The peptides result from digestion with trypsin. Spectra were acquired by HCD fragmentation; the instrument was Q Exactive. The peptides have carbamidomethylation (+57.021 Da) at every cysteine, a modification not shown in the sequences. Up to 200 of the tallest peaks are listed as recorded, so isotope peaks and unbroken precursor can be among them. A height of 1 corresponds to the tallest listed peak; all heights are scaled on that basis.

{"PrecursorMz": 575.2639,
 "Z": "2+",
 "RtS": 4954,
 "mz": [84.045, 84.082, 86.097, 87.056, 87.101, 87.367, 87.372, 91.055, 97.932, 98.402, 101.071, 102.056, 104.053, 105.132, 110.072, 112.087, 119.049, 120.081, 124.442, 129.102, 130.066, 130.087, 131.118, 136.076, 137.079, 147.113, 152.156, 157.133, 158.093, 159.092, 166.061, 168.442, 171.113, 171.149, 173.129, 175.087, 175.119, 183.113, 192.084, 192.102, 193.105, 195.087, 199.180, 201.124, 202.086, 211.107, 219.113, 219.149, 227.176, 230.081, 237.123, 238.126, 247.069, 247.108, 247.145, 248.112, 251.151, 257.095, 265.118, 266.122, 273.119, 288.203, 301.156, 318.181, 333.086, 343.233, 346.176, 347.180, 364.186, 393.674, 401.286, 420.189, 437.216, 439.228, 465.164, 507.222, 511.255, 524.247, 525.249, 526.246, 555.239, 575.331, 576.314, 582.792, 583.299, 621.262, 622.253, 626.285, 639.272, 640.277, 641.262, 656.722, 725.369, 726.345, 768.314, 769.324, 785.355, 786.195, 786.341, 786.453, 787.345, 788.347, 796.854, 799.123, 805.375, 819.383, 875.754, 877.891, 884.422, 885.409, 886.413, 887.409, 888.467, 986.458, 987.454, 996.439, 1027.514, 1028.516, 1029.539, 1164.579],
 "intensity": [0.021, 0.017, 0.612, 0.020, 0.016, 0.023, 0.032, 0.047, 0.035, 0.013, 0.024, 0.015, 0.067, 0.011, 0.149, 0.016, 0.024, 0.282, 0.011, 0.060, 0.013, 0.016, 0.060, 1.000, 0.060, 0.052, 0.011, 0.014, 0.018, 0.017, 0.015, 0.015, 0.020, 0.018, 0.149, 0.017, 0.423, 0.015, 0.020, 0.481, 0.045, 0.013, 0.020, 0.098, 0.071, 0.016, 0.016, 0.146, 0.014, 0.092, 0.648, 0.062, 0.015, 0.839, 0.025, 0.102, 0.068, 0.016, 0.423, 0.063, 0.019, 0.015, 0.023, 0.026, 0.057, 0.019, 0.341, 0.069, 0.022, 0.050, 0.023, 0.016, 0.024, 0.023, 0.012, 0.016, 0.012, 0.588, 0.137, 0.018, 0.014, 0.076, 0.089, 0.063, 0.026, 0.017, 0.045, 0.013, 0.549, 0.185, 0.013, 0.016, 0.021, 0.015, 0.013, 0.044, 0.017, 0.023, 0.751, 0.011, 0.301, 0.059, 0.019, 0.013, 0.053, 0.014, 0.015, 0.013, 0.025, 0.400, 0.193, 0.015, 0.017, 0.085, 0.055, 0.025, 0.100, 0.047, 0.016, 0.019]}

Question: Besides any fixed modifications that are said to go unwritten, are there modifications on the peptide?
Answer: Yes. Reportable: deamidation on N5.

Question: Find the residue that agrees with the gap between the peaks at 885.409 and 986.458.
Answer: It works out to 101.049, which fits threonine (T) (residue mass 101.048).

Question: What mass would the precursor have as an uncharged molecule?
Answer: The expression (m/z − 1.00728) × 2 evaluates to 1148.513 Da.

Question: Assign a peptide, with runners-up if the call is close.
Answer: YTVFN(deam)SFDR, probability 99%

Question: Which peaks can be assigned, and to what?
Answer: 112.087 -> immonium R-NH3, 120.081 -> immonium F, 136.076 -> immonium Y, 137.079 -> immonium Y isotope, 158.093 -> y1-NH3, 173.129 -> internal TV-CO, 175.119 -> y1, 183.113 -> internal TV-H2O, 201.124 -> internal TV, 219.149 -> internal VF-CO, 237.123 -> a2, 238.126 -> a2 isotope, 247.108 -> b2-H2O, 247.145 -> internal VF, 248.112 -> b2-H2O isotope, 265.118 -> b2, 266.122 -> b2 isotope, 273.119 -> y2-NH3, 346.176 -> b3-H2O, 347.180 -> b3-H2O isotope, 364.186 -> b3, 393.674 -> y6++, 420.189 -> y3-NH3, 437.216 -> y3, 465.164 -> internal N(deam)SFD, 507.222 -> y4-NH3, 511.255 -> b4, 524.247 -> y4, 525.249 -> y4 isotope, 621.262 -> y5-H2O, 622.253 -> y5-NH3, 626.285 -> b5, 639.272 -> y5, 640.277 -> y5 isotope, 786.341 -> y6, 787.345 -> y6 isotope, 788.347 -> y6 2nd isotope, 885.409 -> y7, 886.413 -> y7 isotope, 887.409 -> y7 2nd isotope, 986.458 -> y8, 987.454 -> y8 isotope

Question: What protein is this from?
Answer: Cadherin domain-containing protein (NEMVEDRAFT_v1g207195, A7S5P0), residues 47 to 55 (other genes whose proteins hold it: 6).

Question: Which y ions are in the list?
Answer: y1, y3, y4, y5, y6, y7 and y8.